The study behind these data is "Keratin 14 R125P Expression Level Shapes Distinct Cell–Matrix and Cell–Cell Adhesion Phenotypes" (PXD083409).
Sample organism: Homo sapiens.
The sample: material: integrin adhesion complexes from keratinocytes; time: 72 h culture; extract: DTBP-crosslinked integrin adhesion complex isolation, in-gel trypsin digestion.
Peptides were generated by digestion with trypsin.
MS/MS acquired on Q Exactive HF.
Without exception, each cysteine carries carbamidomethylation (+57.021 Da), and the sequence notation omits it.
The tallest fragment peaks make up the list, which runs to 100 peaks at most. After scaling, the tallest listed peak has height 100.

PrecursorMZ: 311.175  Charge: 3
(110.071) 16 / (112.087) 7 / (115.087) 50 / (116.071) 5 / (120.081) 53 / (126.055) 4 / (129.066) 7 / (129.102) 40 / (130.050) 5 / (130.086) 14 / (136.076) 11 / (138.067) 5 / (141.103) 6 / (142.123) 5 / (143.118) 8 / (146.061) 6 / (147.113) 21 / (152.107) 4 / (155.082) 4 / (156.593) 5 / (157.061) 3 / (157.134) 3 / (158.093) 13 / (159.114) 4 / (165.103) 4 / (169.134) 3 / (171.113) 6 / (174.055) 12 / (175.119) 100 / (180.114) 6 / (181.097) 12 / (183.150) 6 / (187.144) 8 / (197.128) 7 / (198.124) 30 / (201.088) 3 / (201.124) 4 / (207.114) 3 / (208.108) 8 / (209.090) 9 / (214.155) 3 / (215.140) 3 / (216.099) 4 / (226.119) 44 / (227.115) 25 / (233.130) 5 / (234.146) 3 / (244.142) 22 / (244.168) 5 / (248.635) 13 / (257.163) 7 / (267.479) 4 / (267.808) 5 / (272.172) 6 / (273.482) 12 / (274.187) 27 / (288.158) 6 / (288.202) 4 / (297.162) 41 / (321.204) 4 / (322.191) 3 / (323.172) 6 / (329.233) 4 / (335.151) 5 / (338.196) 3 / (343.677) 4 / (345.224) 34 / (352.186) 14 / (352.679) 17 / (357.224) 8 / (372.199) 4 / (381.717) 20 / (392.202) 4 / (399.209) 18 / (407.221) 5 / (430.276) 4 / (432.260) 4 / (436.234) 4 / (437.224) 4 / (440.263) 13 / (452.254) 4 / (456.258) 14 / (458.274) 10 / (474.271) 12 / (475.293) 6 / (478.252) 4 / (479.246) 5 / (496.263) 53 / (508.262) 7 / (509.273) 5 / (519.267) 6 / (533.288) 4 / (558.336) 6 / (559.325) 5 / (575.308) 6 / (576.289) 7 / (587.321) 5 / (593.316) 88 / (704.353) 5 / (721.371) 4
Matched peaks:
- H immonium, 110.071
- R-NH3 immonium, 112.087
- y(2)^2+, 156.593
- y(1)-NH3, 158.093
- y(1), 175.119
- a(2), 183.150
- y(4)^2+, 248.635
- y(7)^3+, 273.482
- y(5)-H2O^2+, 288.158
- y(5)^2+, 297.162
- internal-PQP, 323.172
- y(6)-H2O^2+, 352.186
- y(6)-NH3^2+, 352.679
- y(3), 399.209
- y(4)-H2O, 478.252
- y(4), 496.263
- y(5)-H2O, 575.308
- y(5)-NH3, 576.289
- y(5), 593.316
- y(6)-NH3, 704.353
- y(6), 721.371
Matches:
- LPQPPSHR (99%)
Modified residues: none
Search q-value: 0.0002